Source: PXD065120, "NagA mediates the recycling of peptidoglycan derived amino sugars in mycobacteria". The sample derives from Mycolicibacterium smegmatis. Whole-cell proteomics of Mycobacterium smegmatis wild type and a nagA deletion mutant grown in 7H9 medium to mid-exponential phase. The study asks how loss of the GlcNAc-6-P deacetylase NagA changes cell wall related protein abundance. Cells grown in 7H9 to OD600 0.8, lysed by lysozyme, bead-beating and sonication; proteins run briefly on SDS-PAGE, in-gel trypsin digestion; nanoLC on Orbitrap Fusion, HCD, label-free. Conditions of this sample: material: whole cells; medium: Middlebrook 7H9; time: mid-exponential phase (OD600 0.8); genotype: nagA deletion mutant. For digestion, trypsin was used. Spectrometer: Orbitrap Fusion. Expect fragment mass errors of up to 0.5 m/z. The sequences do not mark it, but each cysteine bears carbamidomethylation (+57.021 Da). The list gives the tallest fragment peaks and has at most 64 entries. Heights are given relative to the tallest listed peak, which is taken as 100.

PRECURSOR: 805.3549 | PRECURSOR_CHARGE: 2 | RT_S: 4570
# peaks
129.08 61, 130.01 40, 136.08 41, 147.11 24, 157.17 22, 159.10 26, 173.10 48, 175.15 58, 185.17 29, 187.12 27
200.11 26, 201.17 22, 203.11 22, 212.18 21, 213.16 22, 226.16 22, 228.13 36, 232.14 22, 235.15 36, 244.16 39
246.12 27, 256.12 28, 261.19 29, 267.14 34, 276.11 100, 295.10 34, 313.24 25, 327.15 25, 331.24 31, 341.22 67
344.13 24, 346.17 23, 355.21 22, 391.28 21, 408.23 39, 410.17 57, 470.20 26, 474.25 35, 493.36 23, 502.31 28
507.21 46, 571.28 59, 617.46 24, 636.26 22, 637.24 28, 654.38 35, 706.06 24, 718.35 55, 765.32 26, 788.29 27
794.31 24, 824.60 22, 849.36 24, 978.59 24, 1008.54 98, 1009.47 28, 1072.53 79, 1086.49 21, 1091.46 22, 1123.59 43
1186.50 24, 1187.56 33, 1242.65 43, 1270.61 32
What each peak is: [(147.11, "y1 +K"), (261.19, "y2 +N"), (408.23, "y3 +M[Oxidation]"), (571.28, "y4 +Y"), (718.35, "y5 +F"), (1072.53, "y9"), (1187.56, "y10 +D"), (129.08, "b2 +GA"), (276.11, "b3 +M[Oxidation]"), (244.16, "y2-NH3"), (391.28, "y3-NH3"), (765.32, "a8"), (136.08, "Imm-Y")]
Best hit: GAM[Oxidation]FDPSAVFYM[Oxidation]NK
ID confidence: near certain, 99%
Molecular formula: C72H104N16O22S2 | Monoisotopic mass: 1608.6953 Da | Explained intensity: 27% | Neutral mass: 1608.695 Da